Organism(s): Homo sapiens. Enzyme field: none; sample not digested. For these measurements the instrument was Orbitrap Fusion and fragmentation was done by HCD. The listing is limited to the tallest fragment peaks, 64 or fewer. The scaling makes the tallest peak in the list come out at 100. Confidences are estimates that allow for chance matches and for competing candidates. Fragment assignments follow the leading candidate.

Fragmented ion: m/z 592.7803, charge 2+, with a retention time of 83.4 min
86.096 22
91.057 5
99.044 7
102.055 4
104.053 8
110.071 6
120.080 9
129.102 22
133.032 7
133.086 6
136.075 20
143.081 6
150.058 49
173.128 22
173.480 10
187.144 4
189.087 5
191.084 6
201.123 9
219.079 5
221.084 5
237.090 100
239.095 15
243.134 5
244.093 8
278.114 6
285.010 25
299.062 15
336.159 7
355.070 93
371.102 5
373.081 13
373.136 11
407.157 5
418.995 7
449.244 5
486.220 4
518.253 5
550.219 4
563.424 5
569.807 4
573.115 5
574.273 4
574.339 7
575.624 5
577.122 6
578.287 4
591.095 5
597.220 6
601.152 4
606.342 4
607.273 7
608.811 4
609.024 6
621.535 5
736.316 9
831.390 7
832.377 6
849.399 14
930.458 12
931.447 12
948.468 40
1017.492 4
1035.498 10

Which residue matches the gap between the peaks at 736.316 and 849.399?
The difference is 113.083, which corresponds to leucine or isoleucine (L/I), residue mass 113.084.

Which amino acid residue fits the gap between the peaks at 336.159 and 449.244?
The difference is 113.085, which corresponds to leucine or isoleucine (L/I), residue mass 113.084.

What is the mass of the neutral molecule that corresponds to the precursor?
Evaluating 2 × (m/z − 1.00728) gives 1183.546 Da.

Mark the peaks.
150.058 (y1+); 237.090 (y2+); 336.159 (y3+); 449.244 (y4+); 578.287 (y5+); 201.123 (b2+); 607.273 (b5+); 736.316 (b6+); 849.399 (b7+); 948.468 (b8+); 1035.498 (b9+); 219.079 (y2-H2O+); 831.390 (b7-H2O+); 832.377 (b7-NH3+); 930.458 (b8-H2O+); 931.447 (b8-NH3+); 1017.492 (b9-H2O+); 173.128 (a2+); 243.134 (int EL); 244.093 (int NE); 278.114 (int YN); 373.136 (int NEE); 407.157 (int YNE); 486.220 (int NEEL); 86.096 (imm(L/I)); 102.055 (imm(E)); 104.053 (imm(M)); 136.075 (imm(Y))

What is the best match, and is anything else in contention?
SLYNEELVSM
Confidence: 0.99

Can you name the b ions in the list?
b2, b5, b6, b7, b8 and b9.

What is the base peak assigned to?
For m/z 237.090, the assignment is y2+: the last 2 residues (SM), charge 1+.

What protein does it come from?
Argininosuccinate synthase (ASS1, P00966), residues 368 to 377.

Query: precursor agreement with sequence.
The theoretical value, m/z 592.7788, yields a relative error of +2.5 ppm.